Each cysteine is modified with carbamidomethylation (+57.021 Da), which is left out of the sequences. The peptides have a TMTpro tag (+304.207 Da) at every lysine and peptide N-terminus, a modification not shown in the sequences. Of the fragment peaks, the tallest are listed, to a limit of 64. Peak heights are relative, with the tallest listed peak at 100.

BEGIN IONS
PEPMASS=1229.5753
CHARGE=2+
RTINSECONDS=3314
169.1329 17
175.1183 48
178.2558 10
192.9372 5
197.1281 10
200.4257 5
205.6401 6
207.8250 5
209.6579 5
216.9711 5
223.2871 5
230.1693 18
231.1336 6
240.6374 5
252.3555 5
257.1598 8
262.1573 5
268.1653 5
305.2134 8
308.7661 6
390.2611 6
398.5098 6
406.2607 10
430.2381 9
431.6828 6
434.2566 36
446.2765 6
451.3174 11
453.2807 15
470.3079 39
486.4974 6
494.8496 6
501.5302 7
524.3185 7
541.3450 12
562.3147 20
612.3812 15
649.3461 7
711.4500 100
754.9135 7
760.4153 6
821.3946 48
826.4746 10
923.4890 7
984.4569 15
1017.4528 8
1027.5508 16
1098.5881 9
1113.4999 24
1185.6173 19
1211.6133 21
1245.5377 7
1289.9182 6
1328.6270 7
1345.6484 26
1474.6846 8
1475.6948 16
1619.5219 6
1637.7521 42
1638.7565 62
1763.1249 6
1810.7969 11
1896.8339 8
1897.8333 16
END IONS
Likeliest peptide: EQSGDYECSASNDVAAPVVR
Conf.: almost certain
Runners-up: none close
Error: -1.7 ppm; Intensity explained: 73%; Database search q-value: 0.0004; From protein: Neurotrimin (NTM, Q9P121); Protein's organism: Homo sapiens; Observed mass: 2457.136 Da; Order not fixed by the main ion series: G4-D5, S11-N12, P17-V19
Peak assignments: 175.1183 y1, 470.3079 y4, 541.3450 y5, 612.3812 y6, 711.4500 y7, 826.4746 y8, 1027.5508 y10, 1098.5881 y11, 1185.6173 y12, 1345.6484 y13, 1474.6846 y14, 1637.7521 y15, 1896.8339 y18, 434.2566 b1, 562.3147 b2, 649.3461 b3, 821.3946 b5, 984.4569 b6, 1113.4999 b7, 257.1598 y2-17, 453.2807 y4-17, 524.3185 y5-17, 923.4890 y9-17, 1328.6270 y13-17, 406.2607 a1, 169.1329 int PV-28, 197.1281 int PV, 268.1653 int APV, 305.2134 cleaved tag, 1638.7565 y15 iso1, 1897.8333 y18 iso1

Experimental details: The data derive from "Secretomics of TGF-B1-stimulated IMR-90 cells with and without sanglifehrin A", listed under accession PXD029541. The biological source of the sample is Homo sapiens. Sample conditions: strain: IMR-90; material: lung fibroblast culture supernatant (secretome); method: TMT multiplexed, Orbitrap Fusion Lumos; extract: tryptic peptides. The protein sample was treated with trypsin for digestion.